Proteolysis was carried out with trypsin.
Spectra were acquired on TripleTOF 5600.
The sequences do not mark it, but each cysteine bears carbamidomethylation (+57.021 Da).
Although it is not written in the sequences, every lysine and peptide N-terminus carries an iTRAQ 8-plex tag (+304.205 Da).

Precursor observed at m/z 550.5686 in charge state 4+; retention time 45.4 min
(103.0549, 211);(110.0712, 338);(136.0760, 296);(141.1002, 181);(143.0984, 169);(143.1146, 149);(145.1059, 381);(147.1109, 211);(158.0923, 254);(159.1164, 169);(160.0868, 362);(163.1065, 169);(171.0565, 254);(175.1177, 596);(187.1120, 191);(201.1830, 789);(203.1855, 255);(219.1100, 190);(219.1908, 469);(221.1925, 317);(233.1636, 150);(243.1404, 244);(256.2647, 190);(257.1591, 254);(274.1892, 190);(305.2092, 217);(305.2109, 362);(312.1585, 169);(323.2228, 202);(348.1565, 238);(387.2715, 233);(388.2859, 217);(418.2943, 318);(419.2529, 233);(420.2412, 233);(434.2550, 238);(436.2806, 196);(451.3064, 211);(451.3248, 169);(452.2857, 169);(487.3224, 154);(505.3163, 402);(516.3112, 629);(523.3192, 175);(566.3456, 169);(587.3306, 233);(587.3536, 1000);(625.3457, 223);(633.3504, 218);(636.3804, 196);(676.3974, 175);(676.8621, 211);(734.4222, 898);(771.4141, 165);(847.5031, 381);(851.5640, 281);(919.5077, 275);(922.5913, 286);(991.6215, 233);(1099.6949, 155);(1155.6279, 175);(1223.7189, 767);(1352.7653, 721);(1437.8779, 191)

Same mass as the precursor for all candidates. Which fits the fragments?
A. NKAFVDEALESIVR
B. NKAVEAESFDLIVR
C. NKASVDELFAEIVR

Selected: C, NKASVDELFAEIVR. Matched ions (b and y): 6 for A, 6 for B and 13 for C.

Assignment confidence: 99%
Fragment ions:
158.0923,y1-NH3
175.1177,y1
257.1591,y2-NH3
274.1892,y2
305.2109,cleaved tag
348.1565,internal FAE
387.2715,y3
419.2529,b1
505.3163,b4++
516.3112,y4
587.3536,y5
734.4222,y6
847.5031,y7
851.5640,b2
922.5913,b3
991.6215,b4-H2O
1223.7189,b6
1352.7653,b7